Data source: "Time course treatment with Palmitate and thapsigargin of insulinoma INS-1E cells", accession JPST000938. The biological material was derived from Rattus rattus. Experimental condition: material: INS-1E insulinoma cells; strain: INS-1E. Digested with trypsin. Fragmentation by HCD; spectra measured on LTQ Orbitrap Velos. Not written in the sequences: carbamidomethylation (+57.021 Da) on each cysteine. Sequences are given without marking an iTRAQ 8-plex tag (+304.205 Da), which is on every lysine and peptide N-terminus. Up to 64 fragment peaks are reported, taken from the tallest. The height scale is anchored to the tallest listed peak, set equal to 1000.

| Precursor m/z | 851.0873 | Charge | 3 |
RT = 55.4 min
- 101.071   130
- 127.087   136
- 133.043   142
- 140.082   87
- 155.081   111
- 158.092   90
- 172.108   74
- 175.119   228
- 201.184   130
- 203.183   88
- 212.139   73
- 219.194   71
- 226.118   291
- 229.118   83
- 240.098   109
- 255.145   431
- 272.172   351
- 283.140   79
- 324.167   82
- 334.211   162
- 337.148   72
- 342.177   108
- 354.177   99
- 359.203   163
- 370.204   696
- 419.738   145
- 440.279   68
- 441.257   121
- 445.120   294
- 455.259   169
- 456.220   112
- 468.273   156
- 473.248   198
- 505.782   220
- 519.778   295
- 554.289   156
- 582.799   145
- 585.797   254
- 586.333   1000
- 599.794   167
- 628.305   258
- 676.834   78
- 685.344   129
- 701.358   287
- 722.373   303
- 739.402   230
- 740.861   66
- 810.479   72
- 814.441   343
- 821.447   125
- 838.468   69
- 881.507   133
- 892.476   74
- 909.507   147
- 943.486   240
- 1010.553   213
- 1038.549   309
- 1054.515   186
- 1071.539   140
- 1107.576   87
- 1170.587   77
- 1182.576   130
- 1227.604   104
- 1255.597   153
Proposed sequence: YRDVAECGPQQELDLNSPR [99%]
Modifications: only the fixed ones
Molecular formula: C100[13C]7H171N32[15N]O37S
Calculated monoisotopic mass: 2550.2440 Da
Peaks accounted for: [(175.119, "y1"), (272.172, "y2"), (359.203, "y3"), (473.248, "y4"), (586.333, "y5"), (701.358, "y6"), (814.441, "y7"), (943.486, "y8"), (1071.539, "y9"), (468.273, "b1"), (739.402, "b3"), (370.204, "b3++"), (838.468, "b4"), (419.738, "b4++"), (909.507, "b5"), (455.259, "b5++"), (1038.549, "b6"), (519.778, "b6++"), (599.794, "b7++"), (1255.597, "b8"), (628.305, "b8++"), (676.834, "b9++"), (740.861, "b10++"), (158.092, "y1-NH3"), (255.145, "y2-NH3"), (342.177, "y3-NH3"), (456.220, "y4-NH3"), (1054.515, "y9-NH3"), (1182.576, "y10-NH3"), (722.373, "b3-NH3"), (821.447, "b4-NH3"), (892.476, "b5-NH3"), (440.279, "a1"), (810.479, "a4"), (881.507, "a5"), (1010.553, "a6"), (1227.604, "a8"), (127.087, "internal GP-CO"), (155.081, "internal GP"), (226.118, "internal PQ"), (229.118, "internal LD"), (283.140, "internal GPQ"), (354.177, "internal PQQ"), (101.071, "Imm-Q"), (133.043, "Imm-C(cam)")]